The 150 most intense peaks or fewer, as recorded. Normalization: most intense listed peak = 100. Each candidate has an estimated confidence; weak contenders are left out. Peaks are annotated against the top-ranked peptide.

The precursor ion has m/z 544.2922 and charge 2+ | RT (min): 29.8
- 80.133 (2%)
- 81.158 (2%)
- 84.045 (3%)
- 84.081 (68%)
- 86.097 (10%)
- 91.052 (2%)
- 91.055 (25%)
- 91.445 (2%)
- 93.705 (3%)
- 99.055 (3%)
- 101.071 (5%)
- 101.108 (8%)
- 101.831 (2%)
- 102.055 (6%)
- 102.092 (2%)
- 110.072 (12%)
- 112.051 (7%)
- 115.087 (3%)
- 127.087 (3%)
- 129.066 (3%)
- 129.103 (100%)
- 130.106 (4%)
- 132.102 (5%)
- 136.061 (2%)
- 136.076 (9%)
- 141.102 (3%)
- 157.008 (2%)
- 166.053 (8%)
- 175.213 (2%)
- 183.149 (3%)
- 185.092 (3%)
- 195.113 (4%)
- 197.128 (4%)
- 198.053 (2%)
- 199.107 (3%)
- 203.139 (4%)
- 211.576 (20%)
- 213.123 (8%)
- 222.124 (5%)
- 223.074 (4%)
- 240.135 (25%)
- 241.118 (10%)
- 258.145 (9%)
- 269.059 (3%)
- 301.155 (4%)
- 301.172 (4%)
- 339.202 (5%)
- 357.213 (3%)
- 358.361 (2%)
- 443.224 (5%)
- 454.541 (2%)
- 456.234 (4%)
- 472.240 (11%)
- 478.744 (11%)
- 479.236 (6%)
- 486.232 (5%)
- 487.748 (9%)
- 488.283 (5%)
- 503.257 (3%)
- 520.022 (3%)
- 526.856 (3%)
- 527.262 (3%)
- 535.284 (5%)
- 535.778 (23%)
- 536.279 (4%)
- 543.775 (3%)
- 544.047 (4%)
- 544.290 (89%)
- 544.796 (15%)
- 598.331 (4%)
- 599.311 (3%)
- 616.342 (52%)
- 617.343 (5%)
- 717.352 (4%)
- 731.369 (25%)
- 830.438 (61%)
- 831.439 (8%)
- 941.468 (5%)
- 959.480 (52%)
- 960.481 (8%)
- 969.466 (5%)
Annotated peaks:
precursor^2 544.290
imm. K-NH3 84.081
y7 830.438
y8 959.480
y5 616.342
y6 731.369
b2-H2O 240.135
precursor-NH3^2 535.778
precursor^2+i 544.796
b8^2 478.744
b4 472.240
b2-NH3 241.118
imm. L/I 86.097
b2 258.145
a1 101.108
y7+i 831.439
y8+i 960.481
imm. E 102.055
y5+i 617.343
y4 488.283
y8-H2O 941.468
imm. Q 101.071
b7^2 443.224
b3-H2O 339.202
precursor-H2O^2 535.284
y1 132.102
precursor-NH3^2+i 536.279
y5-H2O 598.331
y2 203.139
y5-NH3 599.311
b3 357.213
imm. E-H2O 84.045
Match: KEVDQREAL [0.99]
Calculated mass: 1086.5669 Da; Precursor error: +2.7 ppm; Matched intensity: 63%; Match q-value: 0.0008; Observed mass: 1086.570 Da

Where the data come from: This one is from Homo sapiens. Sample details: strain: HAP1; material: cultured cells; extract: HLA class I immunopeptides (W6/32 immunoprecipitation). No protease digestion was performed before the peptides were measured. Spectra from Q Exactive HF, fragmentation method HCD.